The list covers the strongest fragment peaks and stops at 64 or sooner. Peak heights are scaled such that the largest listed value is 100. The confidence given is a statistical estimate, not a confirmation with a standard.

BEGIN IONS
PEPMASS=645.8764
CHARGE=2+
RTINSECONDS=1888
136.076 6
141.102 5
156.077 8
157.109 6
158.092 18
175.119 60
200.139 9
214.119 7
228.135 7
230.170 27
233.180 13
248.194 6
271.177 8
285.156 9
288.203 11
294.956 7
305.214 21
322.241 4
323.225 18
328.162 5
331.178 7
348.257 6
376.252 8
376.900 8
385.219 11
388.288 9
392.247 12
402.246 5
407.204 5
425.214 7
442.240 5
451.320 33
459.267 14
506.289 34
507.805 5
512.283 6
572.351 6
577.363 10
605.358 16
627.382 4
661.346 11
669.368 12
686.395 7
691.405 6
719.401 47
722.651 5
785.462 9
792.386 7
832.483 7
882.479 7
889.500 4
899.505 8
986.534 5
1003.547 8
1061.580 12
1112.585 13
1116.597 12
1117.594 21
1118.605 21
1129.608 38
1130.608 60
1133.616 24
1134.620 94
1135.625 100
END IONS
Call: [TMTpro]-SNVNIGNLR
Confidence in the match: 99%
Not ruled out: none close
Modifications: a TMTpro tag on the N-terminus
Mass error: +0.5 ppm
Explained intensity: 36%
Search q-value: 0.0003
Stretches of unproven order: none
Assignments: 175.119 -> y1+; 719.401 -> b4+; 506.289 -> b2+; 305.214 -> intact tag; 158.092 -> y1-NH3+; 605.358 -> b3+; 459.267 -> y4+; 669.368 -> y6-NH3+; 392.247 -> b1+; 385.219 -> y3-NH3+; 288.203 -> y2+; 577.363 -> a3+; 785.462 -> y7+; 285.156 -> int. NIG; 1003.547 -> b7+; 271.177 -> y2-NH3+; 899.505 -> y8+; 832.483 -> b5+; 686.395 -> y6+; 882.479 -> y8-NH3+; 157.109 -> y1-H2O+; 691.405 -> a4+; 572.351 -> y5+; 442.240 -> y4-NH3+; 328.162 -> int. NVN; 402.246 -> y3+; 889.500 -> b6+

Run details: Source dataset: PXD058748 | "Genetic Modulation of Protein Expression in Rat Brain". Taxon: Rattus norvegicus. Recorded for this sample: material: whole brain. Peptides were produced with trypsin as the protease. Fragmentation by HCD; spectra measured on Orbitrap Fusion.